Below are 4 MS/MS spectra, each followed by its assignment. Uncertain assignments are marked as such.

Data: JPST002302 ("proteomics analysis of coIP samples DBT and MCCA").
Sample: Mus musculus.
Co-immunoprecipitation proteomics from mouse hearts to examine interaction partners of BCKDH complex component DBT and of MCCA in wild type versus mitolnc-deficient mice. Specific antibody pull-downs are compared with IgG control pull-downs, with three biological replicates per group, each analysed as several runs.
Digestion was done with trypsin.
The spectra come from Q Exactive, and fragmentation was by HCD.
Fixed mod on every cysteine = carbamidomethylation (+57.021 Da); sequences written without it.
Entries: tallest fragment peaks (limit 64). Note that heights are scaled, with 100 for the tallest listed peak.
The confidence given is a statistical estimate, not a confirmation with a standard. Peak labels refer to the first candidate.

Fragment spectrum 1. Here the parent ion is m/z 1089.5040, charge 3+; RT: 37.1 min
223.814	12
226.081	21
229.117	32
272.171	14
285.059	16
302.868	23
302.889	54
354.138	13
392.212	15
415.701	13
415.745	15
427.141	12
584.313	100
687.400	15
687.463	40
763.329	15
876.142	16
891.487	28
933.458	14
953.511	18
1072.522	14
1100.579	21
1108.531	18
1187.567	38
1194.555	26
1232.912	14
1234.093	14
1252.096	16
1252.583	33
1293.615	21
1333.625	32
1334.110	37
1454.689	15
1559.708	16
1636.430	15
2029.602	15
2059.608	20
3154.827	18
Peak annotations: 392.212 = y4 | 933.458 = y9 | 1194.555 = y12 | 1293.615 = y13 | 1559.708 = y15 | 1072.522 = y20^2+ | 1187.567 = y22^2+ | 1252.096 = y23^2+ | 1333.625 = y24^2+ | 1454.689 = y26^2+ | 229.117 = b2 | 763.329 = b6
Sequence: DIENQYETQ(+0.98)ITQIEHEVSSSGQEVQSSAK with an M+1 precursor (prob. 90%)
Mods: deamidation on Q9
Calculated mass: 3264.4906 Da
Source protein: Keratin, type I cytoskeletal 9 (KRT9, P35527)
Location: 340-368
Species: Homo sapiens

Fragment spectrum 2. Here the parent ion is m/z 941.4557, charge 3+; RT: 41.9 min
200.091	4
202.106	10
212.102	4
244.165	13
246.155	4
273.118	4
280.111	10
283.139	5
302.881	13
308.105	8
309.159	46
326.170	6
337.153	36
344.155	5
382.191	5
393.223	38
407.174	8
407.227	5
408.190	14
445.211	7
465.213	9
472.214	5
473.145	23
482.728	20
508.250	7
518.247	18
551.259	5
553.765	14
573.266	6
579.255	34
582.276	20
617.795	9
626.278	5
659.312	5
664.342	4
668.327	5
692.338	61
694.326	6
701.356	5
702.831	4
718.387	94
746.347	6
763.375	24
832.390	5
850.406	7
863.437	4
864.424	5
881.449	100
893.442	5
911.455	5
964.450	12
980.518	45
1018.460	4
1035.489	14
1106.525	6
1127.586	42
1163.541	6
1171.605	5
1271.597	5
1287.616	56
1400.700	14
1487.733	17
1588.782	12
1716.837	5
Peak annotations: 246.155 = y2 | 393.223 = y3 | 508.250 = y4 | 718.387 = y6 | 881.449 = y7 | 980.518 = y8 | 1127.586 = y9 | 1287.616 = y10 | 1400.700 = y11 | 1487.733 = y12 | 1588.782 = y13 | 1716.837 = y15 | 337.153 = b2 | 408.190 = b3 | 465.213 = b4 | 579.255 = b5 | 692.338 = b6 | 763.375 = b7 | 850.406 = b8 | 964.450 = b10 | 1035.489 = b11 | 1106.525 = b12 | 1163.541 = b13 | 701.356 = y6-NH3 | 863.437 = y7-H2O | 864.424 = y7-NH3 | 746.347 = b7-NH3 | 832.390 = b8-H2O | 1018.460 = b11-NH3 | 309.159 = a2 | 551.259 = a5 | 664.342 = a6 | 273.118 = internal ASGG | 280.111 = internal CF-CO | 308.105 = internal CF | 326.170 = internal PLD | 407.174 = internal CFV
Sequence: (+26.02)-YFAGNLASGGAAGATSLCFVYPLDFAR (prob. 80%)

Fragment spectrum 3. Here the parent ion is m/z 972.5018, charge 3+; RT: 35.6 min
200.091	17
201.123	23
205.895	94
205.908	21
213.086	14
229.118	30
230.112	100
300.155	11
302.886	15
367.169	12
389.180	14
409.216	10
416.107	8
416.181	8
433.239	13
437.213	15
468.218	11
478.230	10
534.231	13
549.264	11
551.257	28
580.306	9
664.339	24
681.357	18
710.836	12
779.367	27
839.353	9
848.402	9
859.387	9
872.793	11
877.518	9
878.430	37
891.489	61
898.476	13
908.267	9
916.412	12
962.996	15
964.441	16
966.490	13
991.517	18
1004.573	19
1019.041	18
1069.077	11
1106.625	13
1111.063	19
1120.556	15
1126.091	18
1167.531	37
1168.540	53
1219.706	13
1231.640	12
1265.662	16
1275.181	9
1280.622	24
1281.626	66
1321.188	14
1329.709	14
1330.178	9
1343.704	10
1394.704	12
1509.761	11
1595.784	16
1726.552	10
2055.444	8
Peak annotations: 1106.625 = y10 | 1219.706 = y11 | 1019.041 = y18^2+ | 1126.091 = y20^2+ | 300.155 = b3 | 437.213 = b4 | 551.257 = b5 | 664.339 = b6 | 779.367 = b7 | 878.430 = b8 | 991.517 = b9 | 1120.556 = b10 | 710.836 = b13^2+ | 848.402 = b15^2+ | 534.231 = b5-NH3 | 409.216 = a4 | 966.490 = parent-NH3^3+
Sequence: LGEHNIN(+0.98)VLEGNEQFIDAANIIKHPK with an M+1 precursor (prob. 80%); else LGEHNIN(+0.98)VLEGNEQ(+0.98)FIDAANIIKHPK (prob. 5%)
The extra dalton could be deamidation or an isotope peak.
Source protein: trypsin (Try10, Q792Z1)
Location: 73-98
Species: Mus musculus

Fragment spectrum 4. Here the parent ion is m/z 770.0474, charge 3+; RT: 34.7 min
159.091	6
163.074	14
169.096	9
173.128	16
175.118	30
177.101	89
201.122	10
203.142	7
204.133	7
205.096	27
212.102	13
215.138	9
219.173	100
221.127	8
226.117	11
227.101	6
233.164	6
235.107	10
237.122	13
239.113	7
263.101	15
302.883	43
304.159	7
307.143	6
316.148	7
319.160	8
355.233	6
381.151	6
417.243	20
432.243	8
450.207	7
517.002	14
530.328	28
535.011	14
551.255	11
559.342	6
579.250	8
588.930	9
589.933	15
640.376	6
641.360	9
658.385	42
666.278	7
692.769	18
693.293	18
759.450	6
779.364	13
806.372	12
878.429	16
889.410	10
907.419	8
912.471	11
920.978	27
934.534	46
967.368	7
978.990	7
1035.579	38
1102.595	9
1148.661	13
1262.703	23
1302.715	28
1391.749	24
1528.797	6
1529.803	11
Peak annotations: 175.118 = y1 | 304.159 = y2 | 417.243 = y3 | 530.328 = y4 | 658.385 = y5 | 934.534 = y7 | 1035.579 = y8 | 1148.661 = y9 | 1262.703 = y10 | 1391.749 = y11 | 1528.797 = y12 | 920.978 = y15^2+ | 205.096 = b2 | 889.410 = b15^2+ | 640.376 = y5-H2O | 641.360 = y5-NH3 | 912.471 = y15-NH3^2+ | 177.101 = a2 | 212.102 = internal PN | 215.138 = internal LT | 235.107 = internal FD-CO | 239.113 = internal TH | 263.101 = internal FD | 355.233 = internal LQL | 381.151 = internal HEN | 450.207 = internal PNTH | 579.250 = internal PNTHE | 693.293 = internal PNTHEN | 1529.803 = y12 M+1
Sequence: GFFDPNTHENLTYLQLLER with an M+1 precursor (prob. 65%); else GFFDPNTHENLTYLQLLQ(+0.98)R with an M+1 precursor (prob. 20%)